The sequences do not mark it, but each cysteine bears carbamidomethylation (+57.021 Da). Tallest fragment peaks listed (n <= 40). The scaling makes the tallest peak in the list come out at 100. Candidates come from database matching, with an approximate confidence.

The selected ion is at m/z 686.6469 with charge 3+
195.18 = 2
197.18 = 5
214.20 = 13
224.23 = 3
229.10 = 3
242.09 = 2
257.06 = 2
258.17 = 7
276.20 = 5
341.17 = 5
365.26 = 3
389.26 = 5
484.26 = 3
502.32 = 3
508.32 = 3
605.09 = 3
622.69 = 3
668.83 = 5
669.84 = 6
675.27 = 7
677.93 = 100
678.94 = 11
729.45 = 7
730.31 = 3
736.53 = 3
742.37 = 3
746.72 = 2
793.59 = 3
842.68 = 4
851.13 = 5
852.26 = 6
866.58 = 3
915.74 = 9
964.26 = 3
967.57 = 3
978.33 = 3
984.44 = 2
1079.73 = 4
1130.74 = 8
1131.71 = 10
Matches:
1. NNEDNSQFKDHPTLNER (probable, 90%)
PTMs: none; Monoisotopic mass: 2056.9199 Da; Error: -0.5 ppm; Explained intensity: 15%; Bonds covered: 6 of 16; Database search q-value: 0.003; Species: Homo sapiens; Precursor neutral mass: 2056.919 Da; Termini: one end was not made by the enzyme; Order not shown by the fragments: S6-D10, P12-R17
Assignments:
* 229.10 = b2
* 341.17 = b3-NH3
* 729.45 = y6
* 730.31 = y6 isotope
* 736.53 = y12²⁺
* 793.59 = y13²⁺
* 851.13 = y14²⁺
* 866.58 = y7
* 915.74 = y15²⁺

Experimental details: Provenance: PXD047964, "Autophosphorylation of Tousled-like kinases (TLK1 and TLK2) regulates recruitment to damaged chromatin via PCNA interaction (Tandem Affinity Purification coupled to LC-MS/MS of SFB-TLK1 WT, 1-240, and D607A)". Derived from Homo sapiens. Experimental condition: strain: HEK293T; material: cells; treatment: tandem affinity purification with SFB-TLK1 bait; extract: streptavidin and S-protein affinity purified complexes. enzyme=trypsin. The instrument used was Orbitrap Fusion Lumos. Fragment masses are of low resolution, good to about 0.5 m/z.